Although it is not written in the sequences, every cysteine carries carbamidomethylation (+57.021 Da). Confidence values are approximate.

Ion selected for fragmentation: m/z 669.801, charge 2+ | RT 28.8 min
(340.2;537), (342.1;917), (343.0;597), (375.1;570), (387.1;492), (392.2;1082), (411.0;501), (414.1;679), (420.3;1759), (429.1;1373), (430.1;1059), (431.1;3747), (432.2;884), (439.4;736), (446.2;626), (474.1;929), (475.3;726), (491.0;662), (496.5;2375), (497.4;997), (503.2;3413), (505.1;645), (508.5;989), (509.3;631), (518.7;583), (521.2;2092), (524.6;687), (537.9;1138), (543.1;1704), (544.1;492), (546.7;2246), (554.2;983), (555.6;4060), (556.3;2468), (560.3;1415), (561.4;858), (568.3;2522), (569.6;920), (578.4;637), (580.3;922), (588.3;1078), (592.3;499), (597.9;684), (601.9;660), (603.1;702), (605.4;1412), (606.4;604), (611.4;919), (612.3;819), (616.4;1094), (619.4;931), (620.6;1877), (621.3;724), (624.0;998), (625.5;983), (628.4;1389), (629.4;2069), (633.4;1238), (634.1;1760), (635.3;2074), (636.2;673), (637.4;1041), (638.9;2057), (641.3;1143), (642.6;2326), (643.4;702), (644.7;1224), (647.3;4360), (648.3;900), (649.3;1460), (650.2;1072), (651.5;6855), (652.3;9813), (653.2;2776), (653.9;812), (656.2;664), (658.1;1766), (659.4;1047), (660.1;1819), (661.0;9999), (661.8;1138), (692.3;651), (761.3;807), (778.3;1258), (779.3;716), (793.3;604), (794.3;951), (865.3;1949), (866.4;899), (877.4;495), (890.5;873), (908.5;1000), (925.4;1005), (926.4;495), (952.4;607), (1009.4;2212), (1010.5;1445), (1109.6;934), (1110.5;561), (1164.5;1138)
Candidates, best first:
1) DLTGSSMSEQQR, very strong, 99%
Monoisotopic mass: 1337.5881 Da
Intensity explained: 28%
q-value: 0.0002
Neutral mass: 1337.587 Da
Stretches of unproven order: D1-L2
Assigned peaks: 387.1 = b_4 | 414.1 = y_3-NH3 | 431.1 = y_3 | 432.2 = y_3 13C | 446.2 = a_5 | 474.1 = b_5 | 555.6 = y_10^2 | 560.3 = y_4 | 647.3 = y_5 | 648.3 = y_5 13C | 661.0 = precursor-H2O^2 | 692.3 = b_7 | 761.3 = b_8-H2O or y_6-NH3 | 778.3 = y_6 | 865.3 = y_7 | 866.4 = y_7 13C | 908.5 = b_9 | 952.4 = y_8 | 1009.4 = y_9 | 1010.5 = y_9 13C | 1164.5 = b_11

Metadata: Protein cleavage by trypsin. Acquired with CID fragmentation. MS2 resolution: low (0.5 m/z tolerance).